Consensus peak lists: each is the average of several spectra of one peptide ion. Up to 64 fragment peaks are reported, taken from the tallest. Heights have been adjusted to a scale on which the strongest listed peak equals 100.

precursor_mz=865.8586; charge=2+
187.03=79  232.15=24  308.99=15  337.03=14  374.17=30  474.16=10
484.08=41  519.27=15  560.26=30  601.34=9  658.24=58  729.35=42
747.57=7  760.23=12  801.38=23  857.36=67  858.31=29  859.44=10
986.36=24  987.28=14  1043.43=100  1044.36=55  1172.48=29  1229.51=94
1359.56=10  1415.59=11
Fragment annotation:
- 232.15: y2 +GR
- 374.17: y4 +AA
- 560.26: y6 +DA
- 857.36: y9 +EAP
- 986.36: y10 +E
- 1043.43: y11 +G
- 1172.48: y12 +E
- 1229.51: y13 +G
- 1415.59: y15 +GE
- 801.38: y17^2 +GE
- 187.03: b2 +EG
- 484.08: b5-H2O
- 474.16: a5
- 858.31: y9 M+1
- 987.28: y10 M+1
- 1044.36: y11 M+1
Possible identities:
* EGEGEGEGEEAPDAAAGR | very strong, 99%
Explained intensity: 77% | Cleavages seen: 11 of 17 | Residues the ladder does not order: G4-E5, E10-P12, D13-A14, G17-R18

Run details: Sample organism: Zea mays. Ion dissociation was performed by HCD. Fragment tolerance: 0.5 m/z.